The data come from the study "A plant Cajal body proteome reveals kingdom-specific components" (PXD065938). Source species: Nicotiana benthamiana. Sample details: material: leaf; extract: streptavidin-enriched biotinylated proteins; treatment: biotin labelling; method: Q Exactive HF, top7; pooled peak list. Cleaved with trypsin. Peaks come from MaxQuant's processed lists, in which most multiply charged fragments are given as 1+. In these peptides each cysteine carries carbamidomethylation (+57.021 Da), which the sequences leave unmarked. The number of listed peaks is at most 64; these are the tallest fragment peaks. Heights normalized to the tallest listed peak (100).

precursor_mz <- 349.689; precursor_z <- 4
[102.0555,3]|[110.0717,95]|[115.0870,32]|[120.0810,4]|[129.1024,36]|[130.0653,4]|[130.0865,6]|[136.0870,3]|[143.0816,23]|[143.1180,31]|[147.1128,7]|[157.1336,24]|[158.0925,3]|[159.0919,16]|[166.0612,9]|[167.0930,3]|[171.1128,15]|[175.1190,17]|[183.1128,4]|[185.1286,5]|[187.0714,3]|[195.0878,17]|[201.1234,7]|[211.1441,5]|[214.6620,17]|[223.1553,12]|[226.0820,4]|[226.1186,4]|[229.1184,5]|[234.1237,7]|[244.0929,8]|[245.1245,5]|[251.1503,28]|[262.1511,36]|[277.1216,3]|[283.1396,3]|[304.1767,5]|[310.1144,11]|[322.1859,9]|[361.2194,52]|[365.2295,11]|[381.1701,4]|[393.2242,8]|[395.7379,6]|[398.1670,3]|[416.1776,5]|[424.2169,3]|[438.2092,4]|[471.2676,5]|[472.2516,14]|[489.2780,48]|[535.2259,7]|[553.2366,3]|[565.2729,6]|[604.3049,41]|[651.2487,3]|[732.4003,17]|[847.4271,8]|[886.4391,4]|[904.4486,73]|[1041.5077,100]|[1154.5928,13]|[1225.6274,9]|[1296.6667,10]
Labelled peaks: y1+ +R at 175.1190, y2+ +S at 262.1511, y3+ +V at 361.2194, y4+ +Q at 489.2780, y5+ +D at 604.3049, y6+ +K at 732.4003, y7+ +D at 847.4271, y7++ at 424.2169, y8+ +G at 904.4486, y9+ +H at 1041.5077, y10+ +L at 1154.5928, y11+ +A at 1225.6274, y12+ +A at 1296.6667, b2+ +VA at 171.1128, y1-NH3+ at 158.0925, y2-NH3+ at 245.1245, y4-H2O+ at 471.2676, y4-NH3+ at 472.2516, y8-H2O+ at 886.4391, a2+ at 143.1180, int. AA-CO at 115.0870, int. AA at 143.0816, int. AL-CO at 157.1336, int. HG-CO at 167.0930, int. AL at 185.1286, int. HG at 195.0878, int. LH-CO at 223.1553, int. DQ at 244.0929, int. LH at 251.1503, int. HGD at 310.1144, int. ALH at 322.1859, int. AALH at 393.2242, int. GDKD at 416.1776, int. HGDK at 438.2092, H immonium at 110.0717
Peptide candidates:
1) VAALHGDKDQVSR, probability 0.99
Formula: C58H98N20O20 | Calculated monoisotopic mass: 1394.7266 Da | Order taken from the database: none